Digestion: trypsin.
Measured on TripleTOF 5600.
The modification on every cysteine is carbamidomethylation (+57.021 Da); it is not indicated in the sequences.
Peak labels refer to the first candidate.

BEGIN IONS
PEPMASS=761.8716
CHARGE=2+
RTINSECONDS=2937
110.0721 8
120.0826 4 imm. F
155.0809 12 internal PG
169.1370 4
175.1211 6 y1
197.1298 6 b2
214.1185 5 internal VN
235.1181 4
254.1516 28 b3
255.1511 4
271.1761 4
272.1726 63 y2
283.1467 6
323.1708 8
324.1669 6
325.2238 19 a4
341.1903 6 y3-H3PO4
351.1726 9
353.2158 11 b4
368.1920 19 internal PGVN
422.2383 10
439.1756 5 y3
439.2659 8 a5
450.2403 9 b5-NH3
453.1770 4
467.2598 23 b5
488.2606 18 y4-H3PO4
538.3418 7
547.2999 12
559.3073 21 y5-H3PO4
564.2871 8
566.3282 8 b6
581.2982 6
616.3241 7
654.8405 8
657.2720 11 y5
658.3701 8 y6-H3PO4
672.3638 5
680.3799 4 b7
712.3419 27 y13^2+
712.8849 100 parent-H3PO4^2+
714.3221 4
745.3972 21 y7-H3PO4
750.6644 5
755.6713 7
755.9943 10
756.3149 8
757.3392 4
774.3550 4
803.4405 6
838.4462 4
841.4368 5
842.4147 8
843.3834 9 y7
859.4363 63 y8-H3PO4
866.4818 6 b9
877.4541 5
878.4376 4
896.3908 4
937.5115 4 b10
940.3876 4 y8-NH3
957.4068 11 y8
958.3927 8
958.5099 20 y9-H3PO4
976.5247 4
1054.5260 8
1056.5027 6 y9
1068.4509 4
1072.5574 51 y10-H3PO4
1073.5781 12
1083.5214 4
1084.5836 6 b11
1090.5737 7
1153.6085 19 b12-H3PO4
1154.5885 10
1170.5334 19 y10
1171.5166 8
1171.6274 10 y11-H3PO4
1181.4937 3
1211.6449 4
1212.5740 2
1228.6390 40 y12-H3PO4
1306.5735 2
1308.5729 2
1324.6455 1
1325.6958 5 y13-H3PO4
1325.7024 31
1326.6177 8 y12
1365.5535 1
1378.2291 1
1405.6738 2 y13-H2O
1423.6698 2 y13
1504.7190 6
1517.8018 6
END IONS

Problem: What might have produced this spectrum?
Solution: VPGVNVNSVAFS[Phospho]PR
Certainty: 99%

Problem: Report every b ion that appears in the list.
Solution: b2, b3, b4, b5, b6, b7, b9, b10 and b11.